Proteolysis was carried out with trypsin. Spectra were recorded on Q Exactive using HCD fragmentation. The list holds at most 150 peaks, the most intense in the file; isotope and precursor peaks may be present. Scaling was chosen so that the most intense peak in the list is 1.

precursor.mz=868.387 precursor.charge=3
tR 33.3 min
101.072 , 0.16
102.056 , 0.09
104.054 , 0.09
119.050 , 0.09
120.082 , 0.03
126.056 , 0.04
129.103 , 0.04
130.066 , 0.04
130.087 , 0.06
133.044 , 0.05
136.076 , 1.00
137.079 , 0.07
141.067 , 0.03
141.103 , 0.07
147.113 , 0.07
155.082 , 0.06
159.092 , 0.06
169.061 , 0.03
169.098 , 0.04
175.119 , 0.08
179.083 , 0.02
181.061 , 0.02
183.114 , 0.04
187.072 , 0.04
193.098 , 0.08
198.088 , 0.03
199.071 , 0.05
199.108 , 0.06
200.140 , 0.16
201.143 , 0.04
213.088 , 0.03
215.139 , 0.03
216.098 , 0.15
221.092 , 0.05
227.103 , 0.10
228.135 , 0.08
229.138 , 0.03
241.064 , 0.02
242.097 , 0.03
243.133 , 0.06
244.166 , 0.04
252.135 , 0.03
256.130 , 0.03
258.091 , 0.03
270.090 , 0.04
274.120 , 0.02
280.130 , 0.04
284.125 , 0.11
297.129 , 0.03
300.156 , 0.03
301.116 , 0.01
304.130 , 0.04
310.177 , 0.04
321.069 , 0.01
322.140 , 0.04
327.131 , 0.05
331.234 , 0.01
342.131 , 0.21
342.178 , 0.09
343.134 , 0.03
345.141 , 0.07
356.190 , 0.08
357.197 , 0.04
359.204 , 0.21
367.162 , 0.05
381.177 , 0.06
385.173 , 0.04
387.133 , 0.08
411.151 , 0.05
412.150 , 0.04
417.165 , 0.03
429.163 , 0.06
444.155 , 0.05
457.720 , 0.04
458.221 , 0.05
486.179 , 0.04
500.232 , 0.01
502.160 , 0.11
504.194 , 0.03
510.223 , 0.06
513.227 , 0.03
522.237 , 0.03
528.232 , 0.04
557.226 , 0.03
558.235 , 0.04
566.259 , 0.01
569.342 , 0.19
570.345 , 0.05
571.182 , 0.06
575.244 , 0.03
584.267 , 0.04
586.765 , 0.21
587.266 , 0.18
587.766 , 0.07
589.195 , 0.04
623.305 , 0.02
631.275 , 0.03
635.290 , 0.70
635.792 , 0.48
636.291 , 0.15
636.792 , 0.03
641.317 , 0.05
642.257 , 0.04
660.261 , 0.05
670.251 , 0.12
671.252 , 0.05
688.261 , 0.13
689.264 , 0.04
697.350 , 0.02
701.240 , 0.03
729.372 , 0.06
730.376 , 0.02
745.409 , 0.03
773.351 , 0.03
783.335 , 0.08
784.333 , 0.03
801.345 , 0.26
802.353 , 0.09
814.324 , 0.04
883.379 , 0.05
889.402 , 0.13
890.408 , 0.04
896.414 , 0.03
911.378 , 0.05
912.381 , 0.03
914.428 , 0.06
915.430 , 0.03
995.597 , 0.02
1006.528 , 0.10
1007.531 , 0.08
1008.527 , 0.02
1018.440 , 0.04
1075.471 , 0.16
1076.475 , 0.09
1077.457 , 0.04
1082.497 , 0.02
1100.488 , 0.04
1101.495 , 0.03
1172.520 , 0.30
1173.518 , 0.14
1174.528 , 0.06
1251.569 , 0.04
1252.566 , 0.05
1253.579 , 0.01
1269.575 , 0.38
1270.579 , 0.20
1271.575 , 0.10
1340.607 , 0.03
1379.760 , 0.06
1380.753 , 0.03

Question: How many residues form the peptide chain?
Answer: 23 residues.

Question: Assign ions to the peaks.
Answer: 175.12 is y(1), 359.20 is y(3), 569.34 is y(5), 729.37 is y(6), 889.40 is y(7), 1018.44 is y(8), 1075.47 is y(9), 1172.52 is y(10), 586.77 is y(10)²⁺, 1269.58 is y(11), 635.29 is y(11)²⁺, 1340.61 is y(12), 258.09 is b(2), 387.13 is b(3), 502.16 is b(4), 589.20 is b(5), 688.26 is b(6), 801.35 is b(7), 914.43 is b(8), 1100.49 is b(10), 342.18 is y(3)-NH3, 228.14 is y(4)-NH3²⁺, 1251.57 is y(11)-H2O, 571.18 is b(5)-H2O, 670.25 is b(6)-H2O, 783.34 is b(7)-H2O, 896.41 is b(8)-H2O, 133.04 is a(1), 773.35 is a(7), 141.10 is internal AP-CO, 155.08 is internal PG, 169.06 is internal EG-H2O, 169.10 is internal AP, 187.07 is internal EG, 193.10 is internal GY-CO, 199.11 is internal PE-CO, 215.14 is internal IE-CO, 221.09 is internal GY, 227.10 is internal PE, 243.13 is internal IE, 252.14 is internal PPG, 284.13 is internal PGE, 300.16 is internal IEG, 321.07 is internal C(+57.02)C(+57.02), 342.13 is internal PED, 381.18 is internal PPGE, 429.16 is internal PEDS, 444.16 is internal PGEC(+57.02), 528.23 is internal PEDSV, 641.32 is internal PEDSVL, 701.24 is internal PPGEC(+57.02)C(+57.02), 102.06 is immonium E, 136.08 is immonium Y, 137.08 is immonium Y+i, 343.13 is internal PED+i, 570.35 is y(5)+i, 587.27 is y(10)²⁺+i, 587.77 is y(10)²⁺+2i, 635.79 is y(11)²⁺+i, 636.29 is y(11)²⁺+2i, 636.79 is y(11)²⁺+3i, 671.25 is b(6)-H2O+i, 689.26 is b(6)+i, 730.38 is y(6)+i, 784.33 is b(7)-H2O+i, 802.35 is b(7)+i, 890.41 is y(7)+i, 915.43 is b(8)+i, 1076.48 is y(9)+i, 1101.50 is b(10)+i, 1173.52 is y(10)+i, 1174.53 is y(10)+2i, 1252.57 is y(11)-H2O+i, 1253.58 is y(11)-H2O+2i, 1270.58 is y(11)+i, 1271.58 is y(11)+2i

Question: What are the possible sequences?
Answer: C(+57.02)PEDSVLIEGYAPPGEC(+57.02)C(+57.02)PLPSR
Estimated confidence: 99%